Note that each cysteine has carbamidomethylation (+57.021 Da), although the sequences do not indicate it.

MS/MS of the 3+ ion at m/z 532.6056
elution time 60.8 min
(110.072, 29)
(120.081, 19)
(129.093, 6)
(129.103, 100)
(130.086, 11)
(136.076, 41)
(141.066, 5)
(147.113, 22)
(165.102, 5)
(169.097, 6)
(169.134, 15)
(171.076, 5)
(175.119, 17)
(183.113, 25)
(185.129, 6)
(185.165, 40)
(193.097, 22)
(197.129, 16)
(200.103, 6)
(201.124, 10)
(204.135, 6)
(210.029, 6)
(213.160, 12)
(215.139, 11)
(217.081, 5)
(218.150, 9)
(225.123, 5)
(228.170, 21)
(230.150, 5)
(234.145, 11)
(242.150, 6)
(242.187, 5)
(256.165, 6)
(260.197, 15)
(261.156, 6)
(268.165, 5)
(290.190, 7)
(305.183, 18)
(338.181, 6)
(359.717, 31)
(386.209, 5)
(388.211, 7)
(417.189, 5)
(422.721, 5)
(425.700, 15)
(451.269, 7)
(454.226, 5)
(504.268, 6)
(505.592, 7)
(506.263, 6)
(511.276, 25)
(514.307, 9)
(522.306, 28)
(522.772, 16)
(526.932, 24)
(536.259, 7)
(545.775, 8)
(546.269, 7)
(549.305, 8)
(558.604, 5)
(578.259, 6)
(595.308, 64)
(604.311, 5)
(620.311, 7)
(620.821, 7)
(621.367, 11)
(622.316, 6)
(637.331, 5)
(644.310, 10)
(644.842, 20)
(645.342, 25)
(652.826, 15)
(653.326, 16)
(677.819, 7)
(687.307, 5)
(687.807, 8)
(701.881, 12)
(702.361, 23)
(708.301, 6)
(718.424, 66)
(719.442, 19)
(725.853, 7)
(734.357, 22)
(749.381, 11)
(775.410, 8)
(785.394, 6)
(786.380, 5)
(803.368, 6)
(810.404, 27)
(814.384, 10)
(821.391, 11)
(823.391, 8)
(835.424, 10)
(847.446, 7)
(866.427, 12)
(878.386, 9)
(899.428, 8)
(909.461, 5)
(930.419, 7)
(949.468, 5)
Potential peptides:
1. KYNSM(ox)THPVAIYR (99%)
Elemental formula: C71H110N20O20S
Share of listed intensity explained: 31%
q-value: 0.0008
From protein: Replication factor C subunit 1 (RFC1, P38630)
Location: 773-785
Protein's organism: Saccharomyces cerevisiae
Order not shown by the fragments: N3-H7
Peak assignments: 110.072 immonium H, 136.076 immonium Y, 175.119 y1, 268.165 internal-PVA, 338.181 y2, 359.717 y6^2, 451.269 y3, 511.276 p-CH4SO^3, 522.306 y4, 526.932 p-NH3^3, 620.821 b11-H2O^2, 621.367 y5, 644.310 y11-NH3^2, 652.826 y11^2, 653.326 y11^2 13C, 702.361 y12-CH4SO^2, 718.424 y6, 725.853 y12-NH3^2, 734.357 y12^2, 814.384 b7-CH4SO, 878.386 b7

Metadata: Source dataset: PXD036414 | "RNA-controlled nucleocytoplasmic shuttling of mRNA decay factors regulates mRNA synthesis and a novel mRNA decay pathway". The sample was obtained from Saccharomyces cerevisiae. Experimental condition: treatment: anti-FLAG pull-down (bait Xrn1-FLAG); extract: SDS-PAGE in-gel tryptic digest. The peptides result from digestion with trypsin. The instrument in this experiment was Q Exactive; ions were fragmented by HCD.